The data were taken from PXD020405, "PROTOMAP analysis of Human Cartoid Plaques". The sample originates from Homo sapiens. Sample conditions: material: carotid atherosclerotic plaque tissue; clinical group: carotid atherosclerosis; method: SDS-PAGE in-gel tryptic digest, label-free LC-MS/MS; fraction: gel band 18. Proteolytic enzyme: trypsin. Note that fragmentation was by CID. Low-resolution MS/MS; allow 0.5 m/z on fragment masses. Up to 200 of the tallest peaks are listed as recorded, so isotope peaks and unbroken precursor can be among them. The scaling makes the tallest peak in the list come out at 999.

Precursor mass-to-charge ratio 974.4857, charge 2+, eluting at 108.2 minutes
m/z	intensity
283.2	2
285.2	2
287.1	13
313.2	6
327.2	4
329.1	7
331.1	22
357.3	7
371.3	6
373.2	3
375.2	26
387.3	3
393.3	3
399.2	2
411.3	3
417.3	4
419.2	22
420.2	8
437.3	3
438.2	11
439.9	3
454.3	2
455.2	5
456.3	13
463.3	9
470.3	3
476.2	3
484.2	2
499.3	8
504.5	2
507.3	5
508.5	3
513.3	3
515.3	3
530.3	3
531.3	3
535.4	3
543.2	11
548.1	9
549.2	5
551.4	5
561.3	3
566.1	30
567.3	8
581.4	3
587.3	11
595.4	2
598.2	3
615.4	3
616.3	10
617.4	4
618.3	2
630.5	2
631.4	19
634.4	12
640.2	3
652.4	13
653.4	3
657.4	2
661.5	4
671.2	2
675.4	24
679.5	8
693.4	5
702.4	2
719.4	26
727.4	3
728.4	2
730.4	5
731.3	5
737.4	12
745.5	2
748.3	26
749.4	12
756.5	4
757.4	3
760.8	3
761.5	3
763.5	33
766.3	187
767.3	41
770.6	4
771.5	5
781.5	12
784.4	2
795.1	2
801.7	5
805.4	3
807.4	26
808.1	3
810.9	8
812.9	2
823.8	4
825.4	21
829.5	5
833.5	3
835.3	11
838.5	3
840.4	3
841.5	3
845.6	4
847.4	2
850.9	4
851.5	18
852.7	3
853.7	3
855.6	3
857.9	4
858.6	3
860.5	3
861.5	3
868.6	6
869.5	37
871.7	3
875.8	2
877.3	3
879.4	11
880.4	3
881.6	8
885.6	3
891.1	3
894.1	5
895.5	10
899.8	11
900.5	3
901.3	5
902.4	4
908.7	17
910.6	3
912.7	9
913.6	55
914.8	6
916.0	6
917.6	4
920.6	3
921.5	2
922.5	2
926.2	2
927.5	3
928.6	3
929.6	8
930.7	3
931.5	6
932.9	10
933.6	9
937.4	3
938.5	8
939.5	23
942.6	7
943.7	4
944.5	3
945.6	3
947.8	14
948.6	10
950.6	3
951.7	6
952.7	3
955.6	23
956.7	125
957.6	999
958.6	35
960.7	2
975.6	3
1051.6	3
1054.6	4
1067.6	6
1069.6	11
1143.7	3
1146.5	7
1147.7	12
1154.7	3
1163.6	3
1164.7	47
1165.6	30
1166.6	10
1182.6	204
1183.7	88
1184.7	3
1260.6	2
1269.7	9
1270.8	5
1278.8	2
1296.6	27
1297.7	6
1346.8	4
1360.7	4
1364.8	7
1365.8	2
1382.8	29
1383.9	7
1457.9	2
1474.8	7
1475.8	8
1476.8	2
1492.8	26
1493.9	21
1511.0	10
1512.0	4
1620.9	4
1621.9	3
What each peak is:
b11	1182.6
y7	766.3
b11+i	1183.7
b11-H2O	1164.7
y5	566.1
b13	1382.8
y12	1296.6
y7-H2O	748.3
y7-H2O+i	749.4
y5+i	567.3
b13+i	1383.9
y12+i	1297.7
Leading candidate: LTLQPVDNSTISLQM[Oxidation]GTN (prob. 0.90)
Formula: C81H138N22O31S | Calculated mass: 1946.9619 Da | Error: -2.6 ppm | Bond coverage: 3 of 17 | Protein match: Calponin-3 (CNN3, Q15417) | Taxon: Homo sapiens | Order not shown by the fragments: L1-V6, D7-I11, S12-L13, Q14-N18